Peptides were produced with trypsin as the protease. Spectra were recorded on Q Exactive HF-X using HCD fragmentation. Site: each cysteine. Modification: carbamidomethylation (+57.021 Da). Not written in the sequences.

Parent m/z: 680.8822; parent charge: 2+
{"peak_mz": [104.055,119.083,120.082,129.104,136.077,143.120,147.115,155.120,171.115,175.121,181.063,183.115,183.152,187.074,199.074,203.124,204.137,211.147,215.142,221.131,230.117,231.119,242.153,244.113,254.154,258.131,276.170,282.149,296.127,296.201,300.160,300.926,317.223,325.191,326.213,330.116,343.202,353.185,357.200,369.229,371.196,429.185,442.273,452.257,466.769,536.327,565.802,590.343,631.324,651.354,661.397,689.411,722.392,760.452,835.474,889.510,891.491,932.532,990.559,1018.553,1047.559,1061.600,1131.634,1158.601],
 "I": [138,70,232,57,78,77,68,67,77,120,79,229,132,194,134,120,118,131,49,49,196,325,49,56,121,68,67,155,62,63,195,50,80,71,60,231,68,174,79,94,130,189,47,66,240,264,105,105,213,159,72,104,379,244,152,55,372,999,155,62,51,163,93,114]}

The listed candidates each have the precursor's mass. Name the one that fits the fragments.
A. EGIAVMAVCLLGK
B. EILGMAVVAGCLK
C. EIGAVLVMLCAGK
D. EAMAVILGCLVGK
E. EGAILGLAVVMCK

Answer: A (EGIAVMAVCLLGK). Matched b and y fragment ions: 12 for A, 1 for B, 7 for C, 2 for D and 4 for E.

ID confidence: very high
Annotation: 147.115 y1, 204.137 y2, 317.223 y3, 590.343 y5, 689.411 y6, 760.452 y7, 891.491 y8, 990.559 y9, 1061.600 y10, 187.074 b2, 300.160 b3, 371.196 b4, 129.104 y1-H2O, 282.149 b3-H2O, 353.185 b4-H2O, 452.257 b5-H2O, 343.202 a4, 242.153 internal-GIA, 104.055 imm. M